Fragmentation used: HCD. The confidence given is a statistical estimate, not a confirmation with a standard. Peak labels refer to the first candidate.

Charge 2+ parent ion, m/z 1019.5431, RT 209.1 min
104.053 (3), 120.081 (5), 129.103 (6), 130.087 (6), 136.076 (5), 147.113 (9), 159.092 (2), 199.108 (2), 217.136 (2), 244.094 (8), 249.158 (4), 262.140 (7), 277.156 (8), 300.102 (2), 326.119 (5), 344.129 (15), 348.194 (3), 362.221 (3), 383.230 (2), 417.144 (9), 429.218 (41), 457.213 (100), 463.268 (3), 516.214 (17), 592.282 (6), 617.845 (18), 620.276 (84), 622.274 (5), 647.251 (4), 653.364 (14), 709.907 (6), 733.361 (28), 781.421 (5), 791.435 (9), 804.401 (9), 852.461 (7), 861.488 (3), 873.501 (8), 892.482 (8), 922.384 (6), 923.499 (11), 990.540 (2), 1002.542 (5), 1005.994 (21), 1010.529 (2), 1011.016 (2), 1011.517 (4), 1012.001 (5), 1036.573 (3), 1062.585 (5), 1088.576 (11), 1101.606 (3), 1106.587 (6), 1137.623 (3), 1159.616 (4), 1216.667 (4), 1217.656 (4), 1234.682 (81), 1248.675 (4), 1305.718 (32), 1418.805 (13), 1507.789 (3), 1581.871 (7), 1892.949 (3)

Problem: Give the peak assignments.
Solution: 147.11 [y1 +K]; 262.14 [y2 +D]; 781.42 [y6]; 852.46 [y7 +A]; 923.50 [y8 +A]; 1036.57 [y9 +L]; 1137.62 [y10 +T]; 1234.68 [y11 +P]; 617.85 [y11++]; 1305.72 [y12 +A]; 653.36 [y12++]; 1418.81 [y13 +L]; 709.91 [y13++]; 1581.87 [y14 +Y]; 791.44 [y14++]; 344.13 [b3 +[Gln->pyro-Glu]-QTM]; 457.21 [b4 +I]; 620.28 [b5 +Y]; 733.36 [b6 +L]; 804.40 [b7 +A]; 129.10 [y1-H2O]; 130.09 [y1-NH3]; 1216.67 [y11-H2O]; 1217.66 [y11-NH3]; 326.12 [b3-H2O]; 429.22 [a4]; 592.28 [a5]; 1010.53 [precursor-H2O++]; 199.11 [int PT]; 249.16 [int IY-CO]; 277.16 [int IY]; 348.19 [int YLA]; 383.23 [int LAPT]; 104.05 [Imm-M]; 136.08 [Imm-Y]

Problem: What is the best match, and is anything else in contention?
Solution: [Gln->pyro-Glu]-QTMIYLAPTLAASRYLDK (99%)

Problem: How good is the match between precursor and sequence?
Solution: The m/z should be 1019.5375 in theory, so the error is +5.5 ppm.

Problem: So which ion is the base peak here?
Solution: The identity of the m/z 457.213 peak is b4: the first 4 residues (QTMI), charge 1+.

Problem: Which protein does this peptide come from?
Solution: Complement C4-A (C4A, P0C0L4), residues 1013 to 1030; it is shared, with other genes numbering 1.